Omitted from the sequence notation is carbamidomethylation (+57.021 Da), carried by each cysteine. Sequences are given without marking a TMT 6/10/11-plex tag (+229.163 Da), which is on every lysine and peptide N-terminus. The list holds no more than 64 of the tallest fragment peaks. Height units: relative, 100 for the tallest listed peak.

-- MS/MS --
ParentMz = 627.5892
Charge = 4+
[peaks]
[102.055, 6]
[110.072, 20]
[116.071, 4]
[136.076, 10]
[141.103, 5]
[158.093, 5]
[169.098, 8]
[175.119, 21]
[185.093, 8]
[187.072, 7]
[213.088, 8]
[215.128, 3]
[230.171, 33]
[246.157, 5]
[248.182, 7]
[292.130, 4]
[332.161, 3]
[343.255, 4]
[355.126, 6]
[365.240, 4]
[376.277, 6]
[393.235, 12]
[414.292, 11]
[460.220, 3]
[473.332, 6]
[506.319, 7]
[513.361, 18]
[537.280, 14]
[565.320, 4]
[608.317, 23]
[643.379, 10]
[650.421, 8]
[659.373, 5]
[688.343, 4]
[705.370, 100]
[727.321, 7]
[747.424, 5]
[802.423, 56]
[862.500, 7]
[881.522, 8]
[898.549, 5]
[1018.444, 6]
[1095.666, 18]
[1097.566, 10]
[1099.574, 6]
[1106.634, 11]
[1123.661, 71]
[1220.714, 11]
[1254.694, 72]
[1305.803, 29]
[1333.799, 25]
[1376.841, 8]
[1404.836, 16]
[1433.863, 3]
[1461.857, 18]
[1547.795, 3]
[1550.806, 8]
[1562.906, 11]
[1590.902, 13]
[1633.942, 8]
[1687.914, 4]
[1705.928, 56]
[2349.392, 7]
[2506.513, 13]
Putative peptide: YLHVRPQPLAGEDPPAYQAR, high
PTMs: only the fixed ones | Calculated monoisotopic mass: 2506.3284 Da | Precursor error: -0.3 ppm | Intensity explained: 74% | Backbone bonds with an ion: 16 of 19 | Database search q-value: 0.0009 | Source protein: E3 ubiquitin-protein ligase RNF31 (RNF31, Q96EP0) | Location: 1033-1052 | Protein's organism: Homo sapiens
Identified fragments:
175.12 y1 +R
246.16 y2 +A
537.28 y4 +YQ
608.32 y5 +A
705.37 y6 +P
802.42 y7 +P
393.24 b1 +Y
506.32 b2 +L
643.38 b3 +H
898.55 b5 +VR
1123.66 b7 +PQ
1220.71 b8 +P
1333.80 b9 +L
1404.84 b10 +A
1461.86 b11 +G
1590.90 b12 +E
1705.93 b13 +D
158.09 y1-NH3
688.34 y6-NH3
881.52 b5-NH3
1106.63 b7-NH3
1687.91 b13-H2O
365.24 a1
1095.67 a7
1305.80 a9
1376.84 a10
1433.86 a11
1562.91 a12
141.10 PA-CO internal
169.10 PA internal
185.09 DP-CO internal
187.07 GE internal
213.09 DP internal
292.13 YQ internal
332.16 PAY internal
460.22 PAYQ internal
102.06 imm(E)
110.07 imm(H)
136.08 imm(Y)
230.17 whole tag

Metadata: Sample source (organism): Homo sapiens. The sample: strain: iPSC line with NKX2-1 GFP and SFTPC tdTomato reporters; material: iPSC-derived alveolar epithelial type 2 cells; genotype: doxycycline-inducible KRAS G12D in AAVS1; extract: whole proteome; tmt mix: doxycycline vs vehicle. The enzyme used for digestion was trypsin. Instrument: Q Exactive HF-X. The software merged each recognised isotope cluster into one peak at charge 1.